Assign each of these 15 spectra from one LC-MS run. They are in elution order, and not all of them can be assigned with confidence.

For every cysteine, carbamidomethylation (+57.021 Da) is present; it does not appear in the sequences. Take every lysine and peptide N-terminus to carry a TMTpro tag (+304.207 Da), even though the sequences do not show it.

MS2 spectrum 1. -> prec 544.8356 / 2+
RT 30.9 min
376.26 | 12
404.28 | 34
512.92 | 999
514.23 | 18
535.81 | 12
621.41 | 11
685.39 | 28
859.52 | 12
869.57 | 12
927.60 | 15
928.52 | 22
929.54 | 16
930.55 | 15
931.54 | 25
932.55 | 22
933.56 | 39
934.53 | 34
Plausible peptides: unassigned

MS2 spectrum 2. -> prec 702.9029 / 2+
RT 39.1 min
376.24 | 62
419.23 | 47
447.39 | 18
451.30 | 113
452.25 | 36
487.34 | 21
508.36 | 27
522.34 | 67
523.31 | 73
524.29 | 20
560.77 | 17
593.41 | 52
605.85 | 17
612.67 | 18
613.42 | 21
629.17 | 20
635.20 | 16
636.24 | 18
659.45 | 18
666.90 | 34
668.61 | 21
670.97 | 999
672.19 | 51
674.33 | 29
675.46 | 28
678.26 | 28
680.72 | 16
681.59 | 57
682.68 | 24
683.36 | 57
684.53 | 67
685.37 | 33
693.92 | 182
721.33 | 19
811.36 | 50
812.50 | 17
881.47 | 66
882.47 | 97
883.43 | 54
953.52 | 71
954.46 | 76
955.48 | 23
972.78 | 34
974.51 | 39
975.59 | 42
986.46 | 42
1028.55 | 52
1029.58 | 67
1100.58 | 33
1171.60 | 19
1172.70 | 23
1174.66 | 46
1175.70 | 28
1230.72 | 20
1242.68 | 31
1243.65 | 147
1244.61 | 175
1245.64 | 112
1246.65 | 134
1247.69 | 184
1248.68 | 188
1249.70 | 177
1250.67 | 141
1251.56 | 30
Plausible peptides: no confident match

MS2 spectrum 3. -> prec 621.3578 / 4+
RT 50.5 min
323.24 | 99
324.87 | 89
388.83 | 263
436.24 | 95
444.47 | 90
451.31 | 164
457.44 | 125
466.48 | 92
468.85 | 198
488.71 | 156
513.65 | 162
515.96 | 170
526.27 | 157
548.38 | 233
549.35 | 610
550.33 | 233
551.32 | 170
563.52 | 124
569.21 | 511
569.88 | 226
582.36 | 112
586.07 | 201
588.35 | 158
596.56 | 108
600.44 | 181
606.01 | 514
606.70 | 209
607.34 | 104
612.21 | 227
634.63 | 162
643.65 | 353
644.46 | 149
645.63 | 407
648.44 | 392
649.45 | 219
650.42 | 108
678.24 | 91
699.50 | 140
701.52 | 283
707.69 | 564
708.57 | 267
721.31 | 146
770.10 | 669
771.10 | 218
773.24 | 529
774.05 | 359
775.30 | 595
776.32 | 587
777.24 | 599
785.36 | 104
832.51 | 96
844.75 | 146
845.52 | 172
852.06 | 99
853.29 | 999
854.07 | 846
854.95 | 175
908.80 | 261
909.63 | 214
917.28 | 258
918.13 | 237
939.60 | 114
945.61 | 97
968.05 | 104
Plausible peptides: no reliable match

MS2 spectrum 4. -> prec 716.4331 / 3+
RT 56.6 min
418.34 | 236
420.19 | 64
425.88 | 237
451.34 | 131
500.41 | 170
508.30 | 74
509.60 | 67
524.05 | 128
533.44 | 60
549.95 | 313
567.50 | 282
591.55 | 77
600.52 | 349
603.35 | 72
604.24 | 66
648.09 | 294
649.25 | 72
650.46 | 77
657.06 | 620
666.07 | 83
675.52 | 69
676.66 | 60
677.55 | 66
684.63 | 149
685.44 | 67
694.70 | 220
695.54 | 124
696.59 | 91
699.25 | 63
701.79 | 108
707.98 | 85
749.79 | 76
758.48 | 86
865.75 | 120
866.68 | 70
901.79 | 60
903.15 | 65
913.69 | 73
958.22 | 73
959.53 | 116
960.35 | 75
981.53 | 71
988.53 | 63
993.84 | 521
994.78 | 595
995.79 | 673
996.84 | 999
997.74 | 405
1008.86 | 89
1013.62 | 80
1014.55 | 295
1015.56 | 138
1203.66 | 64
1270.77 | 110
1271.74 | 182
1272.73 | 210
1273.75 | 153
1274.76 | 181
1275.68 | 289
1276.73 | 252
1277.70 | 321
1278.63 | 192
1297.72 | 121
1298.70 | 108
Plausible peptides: no peptide assigned

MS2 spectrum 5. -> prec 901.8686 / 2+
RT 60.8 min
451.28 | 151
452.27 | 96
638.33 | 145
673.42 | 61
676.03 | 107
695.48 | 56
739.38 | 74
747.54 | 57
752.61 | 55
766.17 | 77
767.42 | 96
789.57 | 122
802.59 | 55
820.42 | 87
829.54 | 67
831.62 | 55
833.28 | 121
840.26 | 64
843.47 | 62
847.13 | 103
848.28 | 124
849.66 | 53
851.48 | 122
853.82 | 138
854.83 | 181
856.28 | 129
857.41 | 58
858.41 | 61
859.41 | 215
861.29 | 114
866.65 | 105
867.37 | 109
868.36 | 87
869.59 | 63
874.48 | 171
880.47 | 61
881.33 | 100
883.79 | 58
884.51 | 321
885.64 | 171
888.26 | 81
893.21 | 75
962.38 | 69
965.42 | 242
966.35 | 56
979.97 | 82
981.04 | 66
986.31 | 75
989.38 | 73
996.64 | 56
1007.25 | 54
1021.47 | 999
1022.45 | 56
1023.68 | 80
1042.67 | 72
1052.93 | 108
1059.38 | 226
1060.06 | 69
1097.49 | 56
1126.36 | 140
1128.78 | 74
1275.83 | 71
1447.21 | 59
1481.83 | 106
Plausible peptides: unknown

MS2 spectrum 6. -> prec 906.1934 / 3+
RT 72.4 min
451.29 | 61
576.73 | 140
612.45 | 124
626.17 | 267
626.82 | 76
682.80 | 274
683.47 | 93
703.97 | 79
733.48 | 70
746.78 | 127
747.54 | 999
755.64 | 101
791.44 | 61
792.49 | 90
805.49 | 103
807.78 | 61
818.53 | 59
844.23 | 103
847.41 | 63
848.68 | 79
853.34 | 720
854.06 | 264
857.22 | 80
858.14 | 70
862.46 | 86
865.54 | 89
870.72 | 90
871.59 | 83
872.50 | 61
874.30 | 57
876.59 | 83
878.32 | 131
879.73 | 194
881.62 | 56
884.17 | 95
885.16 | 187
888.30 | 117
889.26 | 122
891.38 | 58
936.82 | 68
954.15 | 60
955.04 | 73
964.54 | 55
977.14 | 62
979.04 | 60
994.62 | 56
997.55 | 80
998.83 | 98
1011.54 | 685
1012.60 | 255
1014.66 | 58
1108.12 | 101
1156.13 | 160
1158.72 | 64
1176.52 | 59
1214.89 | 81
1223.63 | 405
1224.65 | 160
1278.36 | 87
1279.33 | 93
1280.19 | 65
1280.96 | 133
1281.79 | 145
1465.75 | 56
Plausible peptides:
#1 KQTWVLEPDPGQGTAVLLR [fairly confident, 95%]
Molecular formula: C111[13C]14H204N28[15N]4O34; Calculated mass: 2715.5569 Da; Precursor mass error: +0.5 ppm; Explained intensity: 43%; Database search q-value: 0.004
Interpreted peaks: b7^2 (747.54); b9^2 (853.34); y10 (1011.54); y12 (1223.63); y10+i (1012.60); y12+i (1224.65); b4^2 (576.73); y12^2 (612.45); b2 (865.54); b2-17 (848.68); y14^2 (733.48); b16^2 (1158.72); y14 (1465.75)

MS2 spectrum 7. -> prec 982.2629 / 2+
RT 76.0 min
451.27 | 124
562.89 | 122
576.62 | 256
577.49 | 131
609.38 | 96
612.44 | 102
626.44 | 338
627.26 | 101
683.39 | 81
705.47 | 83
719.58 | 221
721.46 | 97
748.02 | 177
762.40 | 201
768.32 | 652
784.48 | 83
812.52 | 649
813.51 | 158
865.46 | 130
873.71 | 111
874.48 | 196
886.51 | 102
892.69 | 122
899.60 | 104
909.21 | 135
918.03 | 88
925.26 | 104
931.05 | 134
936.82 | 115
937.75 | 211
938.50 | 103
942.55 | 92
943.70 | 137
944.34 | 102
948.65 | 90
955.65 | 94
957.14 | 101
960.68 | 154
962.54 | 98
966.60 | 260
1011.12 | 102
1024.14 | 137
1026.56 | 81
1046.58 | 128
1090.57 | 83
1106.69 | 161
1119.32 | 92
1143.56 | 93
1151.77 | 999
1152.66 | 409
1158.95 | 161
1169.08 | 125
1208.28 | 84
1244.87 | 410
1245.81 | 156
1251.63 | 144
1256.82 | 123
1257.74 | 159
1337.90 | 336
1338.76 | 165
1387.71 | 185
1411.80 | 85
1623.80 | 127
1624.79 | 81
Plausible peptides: not identified

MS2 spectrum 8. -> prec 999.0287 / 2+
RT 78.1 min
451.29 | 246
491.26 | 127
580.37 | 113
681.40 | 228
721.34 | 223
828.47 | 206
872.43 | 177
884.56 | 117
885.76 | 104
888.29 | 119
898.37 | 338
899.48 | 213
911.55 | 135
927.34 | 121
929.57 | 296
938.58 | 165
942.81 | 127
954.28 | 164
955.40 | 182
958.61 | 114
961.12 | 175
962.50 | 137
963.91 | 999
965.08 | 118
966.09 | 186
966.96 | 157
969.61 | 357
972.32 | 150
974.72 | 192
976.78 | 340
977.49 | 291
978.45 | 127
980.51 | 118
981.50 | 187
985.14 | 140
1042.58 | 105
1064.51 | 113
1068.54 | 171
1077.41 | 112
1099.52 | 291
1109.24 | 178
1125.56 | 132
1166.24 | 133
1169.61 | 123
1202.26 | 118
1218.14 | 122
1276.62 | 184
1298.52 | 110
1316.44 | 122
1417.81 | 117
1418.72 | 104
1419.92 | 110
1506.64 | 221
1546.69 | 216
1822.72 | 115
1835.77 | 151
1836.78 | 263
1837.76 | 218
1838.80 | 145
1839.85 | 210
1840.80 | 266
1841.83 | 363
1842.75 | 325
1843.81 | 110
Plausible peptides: no confident match

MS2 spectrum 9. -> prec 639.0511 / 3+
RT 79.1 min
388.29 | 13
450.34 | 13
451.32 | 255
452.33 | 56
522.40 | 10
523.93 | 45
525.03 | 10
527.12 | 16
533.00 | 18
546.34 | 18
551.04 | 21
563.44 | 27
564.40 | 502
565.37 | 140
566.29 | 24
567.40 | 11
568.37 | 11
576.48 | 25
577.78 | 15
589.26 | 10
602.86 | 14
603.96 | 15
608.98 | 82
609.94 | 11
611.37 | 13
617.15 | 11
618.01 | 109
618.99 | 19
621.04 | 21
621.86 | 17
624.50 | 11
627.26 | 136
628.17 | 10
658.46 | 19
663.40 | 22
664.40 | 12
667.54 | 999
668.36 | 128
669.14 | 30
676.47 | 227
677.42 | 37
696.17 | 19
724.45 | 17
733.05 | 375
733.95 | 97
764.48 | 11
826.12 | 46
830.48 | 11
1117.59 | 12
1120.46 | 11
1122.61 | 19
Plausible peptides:
#1 SEPLVSFSTVLK [fairly confident, 90%]
Molecular formula: C76[13C]14H149N15[15N]4O25; Calculated mass: 1914.1323 Da; Precursor mass error: -0.4 ppm; Explained intensity: 76%; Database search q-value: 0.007
Interpreted peaks: b10-18^2 (667.54); y2 (564.40); b11^2 (733.05); y1 (451.32); b10^2 (676.47); y2+i (565.37); b9^2 (627.26); b9-18^2 (618.01); y1+i (452.33); b7-18^2 (523.93); b8^2 (576.48); y3 (663.40); y3+i (664.40)

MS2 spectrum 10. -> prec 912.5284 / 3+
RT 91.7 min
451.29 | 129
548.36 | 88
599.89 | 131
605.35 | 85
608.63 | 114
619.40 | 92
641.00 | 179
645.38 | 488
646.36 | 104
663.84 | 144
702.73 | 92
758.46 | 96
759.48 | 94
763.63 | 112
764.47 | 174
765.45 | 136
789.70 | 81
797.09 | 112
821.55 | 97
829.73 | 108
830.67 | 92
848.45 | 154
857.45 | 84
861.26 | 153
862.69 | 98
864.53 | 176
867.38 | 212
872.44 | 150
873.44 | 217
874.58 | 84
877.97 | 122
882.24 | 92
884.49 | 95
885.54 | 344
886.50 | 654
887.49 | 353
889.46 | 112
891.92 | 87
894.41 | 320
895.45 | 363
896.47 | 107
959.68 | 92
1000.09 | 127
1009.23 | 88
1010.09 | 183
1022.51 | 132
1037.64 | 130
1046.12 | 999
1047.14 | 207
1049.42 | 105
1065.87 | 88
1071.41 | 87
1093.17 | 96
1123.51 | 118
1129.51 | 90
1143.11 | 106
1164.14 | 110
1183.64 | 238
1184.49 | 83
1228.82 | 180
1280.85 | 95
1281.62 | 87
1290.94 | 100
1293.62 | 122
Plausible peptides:
#1 LLEVNQQSLLGLTHGEAVQLLR [tentative, 60%]
Interpreted peaks: y8 (885.54); b5 (873.44); y9 (1022.51); y12 (1293.62); y10 (1123.51); b7 (1129.51); b13^2 (857.45); b5+i (874.58)

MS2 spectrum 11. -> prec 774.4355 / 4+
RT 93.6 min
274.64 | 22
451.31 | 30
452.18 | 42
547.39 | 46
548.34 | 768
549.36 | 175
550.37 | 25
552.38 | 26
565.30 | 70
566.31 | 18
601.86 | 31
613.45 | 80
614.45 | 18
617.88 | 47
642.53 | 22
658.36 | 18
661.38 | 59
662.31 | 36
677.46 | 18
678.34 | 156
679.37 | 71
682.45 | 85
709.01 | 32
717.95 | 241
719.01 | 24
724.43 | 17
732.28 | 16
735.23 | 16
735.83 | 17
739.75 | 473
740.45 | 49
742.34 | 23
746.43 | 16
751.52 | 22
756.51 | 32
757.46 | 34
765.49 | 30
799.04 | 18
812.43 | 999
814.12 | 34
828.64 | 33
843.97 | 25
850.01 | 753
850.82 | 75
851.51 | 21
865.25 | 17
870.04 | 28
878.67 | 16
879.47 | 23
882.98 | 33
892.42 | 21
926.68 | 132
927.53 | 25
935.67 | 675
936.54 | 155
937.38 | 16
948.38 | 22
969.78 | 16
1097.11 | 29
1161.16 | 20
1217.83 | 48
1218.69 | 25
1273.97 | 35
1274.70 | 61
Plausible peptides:
#1 LVEQHGSDIWWTLPPEQLLPK [fairly confident, 95%]
Molecular formula: C133[13C]14H226N30[15N]4O38; Calculated mass: 3093.7148 Da; Precursor mass error: -0.6 ppm; Explained intensity: 33%; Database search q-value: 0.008
Interpreted peaks: y2 (548.34); b13^2 (935.67); y2+i (549.36); b13-18^2 (926.68); y8^2 (613.45); y3 (661.38); b18^2 (1217.83); b11^2 (828.64); y1 (451.31); b16^2 (1097.11); y2^2 (274.64); b9^2 (642.53)

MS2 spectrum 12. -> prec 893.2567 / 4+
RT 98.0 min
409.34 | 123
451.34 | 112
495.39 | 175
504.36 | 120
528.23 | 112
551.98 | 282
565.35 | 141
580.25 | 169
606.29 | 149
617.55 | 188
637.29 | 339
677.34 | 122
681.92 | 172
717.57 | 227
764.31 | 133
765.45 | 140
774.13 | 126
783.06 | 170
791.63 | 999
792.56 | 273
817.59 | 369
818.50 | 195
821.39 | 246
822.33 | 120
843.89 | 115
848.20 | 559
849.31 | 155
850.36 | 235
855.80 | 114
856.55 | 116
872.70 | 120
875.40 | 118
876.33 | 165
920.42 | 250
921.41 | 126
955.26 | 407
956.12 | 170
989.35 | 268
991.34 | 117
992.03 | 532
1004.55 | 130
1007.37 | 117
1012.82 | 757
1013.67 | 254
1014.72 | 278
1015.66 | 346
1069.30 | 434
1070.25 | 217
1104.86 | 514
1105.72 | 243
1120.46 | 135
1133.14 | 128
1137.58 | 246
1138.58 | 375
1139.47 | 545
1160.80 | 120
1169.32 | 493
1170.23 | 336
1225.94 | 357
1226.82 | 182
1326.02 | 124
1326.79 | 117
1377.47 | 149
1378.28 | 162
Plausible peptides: unidentified

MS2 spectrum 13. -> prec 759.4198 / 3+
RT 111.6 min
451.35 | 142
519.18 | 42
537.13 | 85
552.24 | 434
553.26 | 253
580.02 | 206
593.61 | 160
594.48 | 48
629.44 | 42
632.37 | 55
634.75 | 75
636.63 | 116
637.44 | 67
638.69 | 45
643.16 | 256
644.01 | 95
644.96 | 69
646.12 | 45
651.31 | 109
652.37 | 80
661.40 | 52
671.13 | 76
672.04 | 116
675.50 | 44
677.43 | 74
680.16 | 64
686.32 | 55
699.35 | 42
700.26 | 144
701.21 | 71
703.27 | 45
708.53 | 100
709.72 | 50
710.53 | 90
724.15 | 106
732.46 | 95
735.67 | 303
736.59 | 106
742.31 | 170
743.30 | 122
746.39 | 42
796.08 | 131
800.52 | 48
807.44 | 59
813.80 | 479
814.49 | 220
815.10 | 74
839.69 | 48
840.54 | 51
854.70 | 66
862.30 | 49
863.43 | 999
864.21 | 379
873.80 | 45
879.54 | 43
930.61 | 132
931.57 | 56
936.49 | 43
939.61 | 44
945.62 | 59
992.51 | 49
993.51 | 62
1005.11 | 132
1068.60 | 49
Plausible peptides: no peptide assigned

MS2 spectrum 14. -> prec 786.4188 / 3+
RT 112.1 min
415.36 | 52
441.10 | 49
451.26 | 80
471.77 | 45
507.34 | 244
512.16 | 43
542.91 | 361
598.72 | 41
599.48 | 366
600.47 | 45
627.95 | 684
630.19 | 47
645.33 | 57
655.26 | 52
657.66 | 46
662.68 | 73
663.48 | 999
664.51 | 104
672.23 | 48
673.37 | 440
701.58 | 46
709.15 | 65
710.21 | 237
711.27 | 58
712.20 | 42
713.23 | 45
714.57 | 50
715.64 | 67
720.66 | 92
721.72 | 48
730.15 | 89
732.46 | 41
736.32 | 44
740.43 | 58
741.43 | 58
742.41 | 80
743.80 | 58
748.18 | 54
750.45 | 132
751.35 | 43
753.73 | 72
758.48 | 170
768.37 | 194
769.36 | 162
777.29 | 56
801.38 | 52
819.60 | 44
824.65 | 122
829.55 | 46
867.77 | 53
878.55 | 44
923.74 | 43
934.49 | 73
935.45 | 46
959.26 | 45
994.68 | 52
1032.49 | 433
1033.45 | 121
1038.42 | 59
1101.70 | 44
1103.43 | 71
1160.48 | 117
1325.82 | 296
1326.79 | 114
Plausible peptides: unknown

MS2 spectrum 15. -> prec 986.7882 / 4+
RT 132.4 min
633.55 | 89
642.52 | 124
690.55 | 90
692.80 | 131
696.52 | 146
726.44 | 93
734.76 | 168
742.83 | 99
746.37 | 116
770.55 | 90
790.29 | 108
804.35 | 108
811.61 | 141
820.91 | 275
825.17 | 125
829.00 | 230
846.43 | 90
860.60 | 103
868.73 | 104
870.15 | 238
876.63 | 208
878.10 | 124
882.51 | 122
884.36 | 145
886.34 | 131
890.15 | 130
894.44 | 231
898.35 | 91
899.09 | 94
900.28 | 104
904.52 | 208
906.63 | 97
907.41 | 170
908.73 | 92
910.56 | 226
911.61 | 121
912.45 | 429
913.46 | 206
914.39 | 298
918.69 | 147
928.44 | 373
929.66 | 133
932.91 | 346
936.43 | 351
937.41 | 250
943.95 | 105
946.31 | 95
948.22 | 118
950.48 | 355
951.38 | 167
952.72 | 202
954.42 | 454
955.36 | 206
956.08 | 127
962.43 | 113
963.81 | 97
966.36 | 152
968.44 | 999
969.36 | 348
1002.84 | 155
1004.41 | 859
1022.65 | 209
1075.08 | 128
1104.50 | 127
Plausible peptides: none found

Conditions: Species: Homo sapiens. The study tested whether extending the post-mortem interval from 12 to 18 hours changes transcript and protein abundance in human donor retinas. Paired eyes from 7 donors were used: the right eye retina was preserved at 12 hours and the left eye at 18 hours. Proteins were measured by TMTpro 16-plex quantitative proteomics, with all samples in one multiplex split into high-pH fractions. Retina punches were lysed in SDS/TEAB by bead beating and sonication, then S-Trap trypsin digested and TMTpro 16-plex labelled. The mixture was split into 20 online high-pH fractions, then run on low-pH 140-min RP LC on an Orbitrap Eclipse with SPS-MS3. Sample details: material: retina (macular punch inferior to fovea); mixed in multiplex: post-mortem interval 12 h and 18 h, 7 donors; fraction: high pH fraction 31% acetonitrile. The sample was digested using trypsin. The fragmentation method was CID, and the measurements were made on Orbitrap Eclipse. MS2 resolution: low (0.5 m/z tolerance).